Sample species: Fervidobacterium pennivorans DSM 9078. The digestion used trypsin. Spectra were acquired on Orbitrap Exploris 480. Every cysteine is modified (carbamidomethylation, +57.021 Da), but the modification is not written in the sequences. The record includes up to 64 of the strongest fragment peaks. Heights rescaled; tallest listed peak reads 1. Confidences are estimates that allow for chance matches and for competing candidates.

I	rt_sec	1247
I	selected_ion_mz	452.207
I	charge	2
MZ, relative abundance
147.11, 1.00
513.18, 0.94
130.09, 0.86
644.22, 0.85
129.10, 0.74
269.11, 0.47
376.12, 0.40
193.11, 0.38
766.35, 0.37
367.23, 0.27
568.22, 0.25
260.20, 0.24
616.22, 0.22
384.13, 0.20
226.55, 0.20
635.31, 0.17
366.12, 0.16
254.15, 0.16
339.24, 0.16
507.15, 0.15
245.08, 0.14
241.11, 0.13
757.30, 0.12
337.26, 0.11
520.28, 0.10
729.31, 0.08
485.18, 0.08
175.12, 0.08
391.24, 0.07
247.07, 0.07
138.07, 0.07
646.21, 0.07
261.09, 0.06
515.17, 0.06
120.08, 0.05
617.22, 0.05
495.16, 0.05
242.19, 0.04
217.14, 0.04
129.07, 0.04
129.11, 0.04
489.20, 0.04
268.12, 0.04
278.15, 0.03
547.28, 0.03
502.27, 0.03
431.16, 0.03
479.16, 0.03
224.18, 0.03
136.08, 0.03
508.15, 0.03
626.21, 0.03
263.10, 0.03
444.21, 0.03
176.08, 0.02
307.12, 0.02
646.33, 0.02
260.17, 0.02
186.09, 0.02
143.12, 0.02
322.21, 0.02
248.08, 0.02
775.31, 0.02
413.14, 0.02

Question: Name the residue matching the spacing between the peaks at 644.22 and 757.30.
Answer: They sit 113.08 apart, and that matches leucine or isoleucine (L/I) (residue mass 113.08).

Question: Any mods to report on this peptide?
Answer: No, nothing to report.

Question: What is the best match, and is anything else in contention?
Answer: HMDEMIK [very high, 99%]

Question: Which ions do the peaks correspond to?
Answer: y1-H2O (129.10), y1-NH3 (130.09), y1 (147.11), a2 (241.11), y2-H2O (242.19), int DE (245.08), int MD (247.07), y2 (260.20), int EM (261.09), b2 (269.11), b3-H2O (366.12), int MDE (376.12), b3 (384.13), y3 (391.24), a4 (485.18), int DEMI (489.20), b4-H2O (495.16), y4-H2O (502.27), int MDEM (507.15), b4 (513.18), y4 (520.28), a5 (616.22), b5-H2O (626.21), y5 (635.31), b5 (644.22), a6 (729.31), b6 (757.30), y6 (766.35)

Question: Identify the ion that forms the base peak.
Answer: m/z 147.11, ion y1, the last residue (K), charge 1+.

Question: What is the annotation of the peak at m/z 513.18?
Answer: Peak at m/z 513.18, assigned b4: the first 4 residues (HMDE), charge 1+.